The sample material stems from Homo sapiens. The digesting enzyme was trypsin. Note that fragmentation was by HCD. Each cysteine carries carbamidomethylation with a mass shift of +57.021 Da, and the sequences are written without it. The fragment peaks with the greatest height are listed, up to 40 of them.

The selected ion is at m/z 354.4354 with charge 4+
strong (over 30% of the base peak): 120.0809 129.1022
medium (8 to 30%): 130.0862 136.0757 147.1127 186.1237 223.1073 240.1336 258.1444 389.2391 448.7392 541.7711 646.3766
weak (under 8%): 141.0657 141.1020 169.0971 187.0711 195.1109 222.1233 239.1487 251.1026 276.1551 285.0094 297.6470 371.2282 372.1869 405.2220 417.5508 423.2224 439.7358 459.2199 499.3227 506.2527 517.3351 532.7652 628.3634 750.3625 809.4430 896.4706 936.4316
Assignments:
- 147.1127: y1 +K
- 276.1551: y2 +E
- 389.2391: y3 +L
- 517.3351: y4 +K
- 646.3766: y5 +E
- 809.4430: y6 +Y
- 405.2220: y6^2
- 896.4706: y7 +S
- 448.7392: y7^2
- 506.2527: y8^2 +D
- 541.7711: y9^2 +A
- 423.2224: y11^3 +GK
- 129.1022: y1-18
- 130.0862: y1-17
- 258.1444: y2-18
- 371.2282: y3-18
- 499.3227: y4-18
- 628.3634: y5-18
- 439.7358: y7-18^2
- 532.7652: y9-18^2
- 186.1237: int GK
- 187.0711: int AD
- 223.1073: int SY-28
- 251.1026: int SY
- 372.1869: int GKAD
- 120.0809: imm(F)
- 136.0757: imm(Y)
Likeliest peptide: FGKADSYEKLEK - secure
Mods: none; Elemental formula: C64H99N15O21; Explained intensity: 87%; Species: Homo sapiens